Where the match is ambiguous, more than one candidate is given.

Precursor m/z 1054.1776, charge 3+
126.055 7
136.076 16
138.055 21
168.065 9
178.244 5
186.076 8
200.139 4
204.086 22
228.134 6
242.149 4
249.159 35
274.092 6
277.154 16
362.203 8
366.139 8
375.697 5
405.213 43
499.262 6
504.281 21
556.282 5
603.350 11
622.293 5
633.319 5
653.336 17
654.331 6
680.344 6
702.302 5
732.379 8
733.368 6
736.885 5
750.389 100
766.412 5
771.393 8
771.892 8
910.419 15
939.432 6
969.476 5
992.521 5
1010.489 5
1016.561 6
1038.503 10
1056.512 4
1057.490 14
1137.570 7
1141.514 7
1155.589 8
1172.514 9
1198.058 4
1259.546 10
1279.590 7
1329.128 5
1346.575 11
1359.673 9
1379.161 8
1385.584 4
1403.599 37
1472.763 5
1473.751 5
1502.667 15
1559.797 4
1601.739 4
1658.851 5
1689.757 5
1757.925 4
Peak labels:
mz,ion
362.203,y3 +NTK
499.262,y4 +H
556.282,y5 +G
653.336,y6 +P
750.389,y7 +P
375.697,y7^2+
910.419,y8 +C[Carbamidomethyl]
1057.490,y9 +F
1172.514,y10 +D
1259.546,y11 +S
1346.575,y12 +S
1403.599,y13 +G
702.302,y13^2+
1502.667,y14 +V
1601.739,y15 +V
1141.514,y21^2+
1198.058,y22^2+ +L
1279.590,y23^2+ +Y
1329.128,y24^2+ +V
277.154,b2 +YI
405.213,b3 +Q
504.281,b4 +V
603.350,b5 +V
766.412,b6 +Y
1016.561,b8 +LH
1359.673,b11 +N[Deamidated]NN
680.344,b11^2+
1472.763,b12 +I
736.885,b12^2+
1559.797,b13 +S
1658.851,b14 +V
1757.925,b15 +V
732.379,y7-18
733.368,y7-17
1385.584,y13-18
771.393,b13-18^2+
249.159,a2
200.139,internal QV-28
228.134,internal QV
242.149,internal IQ
136.076,immonium Y
771.892,b13-18^2+ M+1
First choice: YIQVVYLHN[Deamidated]NNISVVGSSDFC[Carbamidomethyl]PPGHNTK
Estimated confidence: 45%
Other contenders: YIQVVYLHNNN[Deamidated]ISVVGSSDFC[Carbamidomethyl]PPGHNTK 30%; YIQVVYLHNN[Deamidated]NISVVGSSDFC[Carbamidomethyl]PPGHNTK 20%
These differ only in where the modification sits.
Protein's organism: Homo sapiens | Neutral mass: 3159.511 Da

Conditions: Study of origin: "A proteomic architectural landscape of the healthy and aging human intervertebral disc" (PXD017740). The sample comes from Homo sapiens. The sample: material: intervertebral disc; extract: 4M guanidine hydrochloride extract, tryptic peptides; fraction: high pH reversed-phase fraction 2. Proteolytic enzyme: trypsin. Mass spectrometer: Orbitrap Fusion Lumos. Fragmentation method: HCD.